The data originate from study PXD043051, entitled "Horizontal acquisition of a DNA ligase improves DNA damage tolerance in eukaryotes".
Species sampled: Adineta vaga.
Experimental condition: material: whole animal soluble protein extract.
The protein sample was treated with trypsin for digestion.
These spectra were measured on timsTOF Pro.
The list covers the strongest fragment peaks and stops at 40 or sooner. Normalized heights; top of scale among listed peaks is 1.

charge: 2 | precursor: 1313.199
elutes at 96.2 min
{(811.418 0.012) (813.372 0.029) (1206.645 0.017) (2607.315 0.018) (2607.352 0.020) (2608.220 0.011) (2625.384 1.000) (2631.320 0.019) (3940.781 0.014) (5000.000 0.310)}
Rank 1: VDAFGWHPIIVNGQDVSQLLAAFK (60%); anything else (40%)
Fragment assignments:
{(811.418 0.012) [n/a] (813.372 0.029) [b(7)+] (1206.645 0.017) [n/a] (2607.315 0.018) [n/a] (2607.352 0.020) [n/a] (2608.220 0.011) [n/a] (2625.384 1.000) [precursor+] (2631.320 0.019) [n/a] (3940.781 0.014) [n/a] (5000.000 0.310) [n/a]}